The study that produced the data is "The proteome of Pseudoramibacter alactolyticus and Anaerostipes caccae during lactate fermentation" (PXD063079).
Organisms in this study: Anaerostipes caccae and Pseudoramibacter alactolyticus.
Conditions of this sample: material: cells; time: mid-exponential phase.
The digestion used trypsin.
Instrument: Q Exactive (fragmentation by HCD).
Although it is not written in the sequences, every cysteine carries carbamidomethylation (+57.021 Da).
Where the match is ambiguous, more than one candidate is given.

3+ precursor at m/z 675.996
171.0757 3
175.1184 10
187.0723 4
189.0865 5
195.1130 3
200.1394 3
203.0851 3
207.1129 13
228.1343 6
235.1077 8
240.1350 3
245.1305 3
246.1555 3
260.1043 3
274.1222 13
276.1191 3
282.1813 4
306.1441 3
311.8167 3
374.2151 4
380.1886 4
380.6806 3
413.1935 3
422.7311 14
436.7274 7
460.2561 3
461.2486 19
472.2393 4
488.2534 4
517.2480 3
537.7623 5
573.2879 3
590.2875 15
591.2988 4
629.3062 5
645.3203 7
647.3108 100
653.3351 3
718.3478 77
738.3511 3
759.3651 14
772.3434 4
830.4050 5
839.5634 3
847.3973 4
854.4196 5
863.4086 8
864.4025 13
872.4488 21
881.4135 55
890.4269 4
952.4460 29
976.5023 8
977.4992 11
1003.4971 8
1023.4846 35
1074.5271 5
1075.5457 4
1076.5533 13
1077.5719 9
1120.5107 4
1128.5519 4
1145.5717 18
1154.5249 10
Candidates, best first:
1) GTKTEQNLMAAYAGESQAR	0.99
Mods: none | Chemical formula: C83H136N26O31S | Share of listed intensity explained: 77% | Backbone bonds with an ion: 13 of 18 | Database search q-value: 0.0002 | Species: Anaerostipes caccae | Observed mass: 2024.966 Da | Order not shown by the fragments: G1-Q6
Labelled peaks:
647.3108 y6
718.3478 y7
881.4135 y8
1023.4846 y10
952.4460 y9
872.4488 b8
461.2486 y4
1145.5717 b11
590.2875 y5
759.3651 b7
274.1222 int(MAA)
207.1129 int(AY-CO)
1154.5249 y11
175.1184 y1
235.1077 int(AY)
1003.4971 b9
863.4086 y8-H2O
645.3203 b6
436.7274 b8^2
228.1343 int(NL)
629.3062 y6-H2O
1074.5271 b10
537.7623 b10^2
374.2151 y3
380.1886 b7^2
1128.5519 b11-NH3
187.0723 int(GE)
200.1394 int(NL-CO)
203.0851 int(MA)
306.1441 int(AAY)
573.2879 b11^2
245.1305 int(LM)
246.1555 y2